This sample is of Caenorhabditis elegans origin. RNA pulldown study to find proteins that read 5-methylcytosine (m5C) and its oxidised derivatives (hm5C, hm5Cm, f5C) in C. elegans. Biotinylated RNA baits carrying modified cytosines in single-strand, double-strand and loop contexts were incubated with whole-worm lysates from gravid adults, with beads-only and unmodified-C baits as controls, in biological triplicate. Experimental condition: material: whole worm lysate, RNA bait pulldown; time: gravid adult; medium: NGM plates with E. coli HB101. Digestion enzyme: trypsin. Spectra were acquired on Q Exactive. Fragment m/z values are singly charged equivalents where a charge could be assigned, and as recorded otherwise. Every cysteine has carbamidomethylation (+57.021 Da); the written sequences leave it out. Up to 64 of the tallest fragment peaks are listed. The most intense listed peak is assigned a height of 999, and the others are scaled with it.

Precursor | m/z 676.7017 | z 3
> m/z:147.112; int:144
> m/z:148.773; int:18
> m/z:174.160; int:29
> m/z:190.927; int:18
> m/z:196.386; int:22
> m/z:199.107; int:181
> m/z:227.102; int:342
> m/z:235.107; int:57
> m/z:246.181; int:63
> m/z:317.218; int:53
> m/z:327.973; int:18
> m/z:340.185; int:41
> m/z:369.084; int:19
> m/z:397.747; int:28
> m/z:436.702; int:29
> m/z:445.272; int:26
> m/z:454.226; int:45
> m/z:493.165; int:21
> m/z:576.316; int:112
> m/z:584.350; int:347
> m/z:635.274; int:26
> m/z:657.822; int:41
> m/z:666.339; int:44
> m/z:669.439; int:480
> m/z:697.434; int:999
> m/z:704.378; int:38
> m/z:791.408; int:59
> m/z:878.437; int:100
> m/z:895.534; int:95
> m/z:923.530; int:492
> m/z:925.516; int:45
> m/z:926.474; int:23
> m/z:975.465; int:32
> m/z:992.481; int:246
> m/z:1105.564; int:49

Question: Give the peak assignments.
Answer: y1+ = 147.112; internal PE-CO = 199.107; internal PE = 227.102; y2+ = 246.181; y3+ = 317.218; internal LPE = 340.185; b8++ = 397.747; y4+ = 445.272; internal PELN = 454.226; y5+ = 576.316; b6+ = 584.350; y12-NH3++ = 657.822; y12++ = 666.339; a7+ = 669.439; b7+ = 697.434; y6+ = 704.378; y7+ = 791.408; y8+ = 878.437; a9+ = 895.534; b9+ = 923.530; y9+ = 992.481; y10+ = 1105.564

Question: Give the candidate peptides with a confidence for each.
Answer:
1. RLSVAGLPELNSSQMQAVK, 0.99

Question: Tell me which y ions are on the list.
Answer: y1, y2, y3, y4, y5, y6, y7, y8, y9, y10 and y12.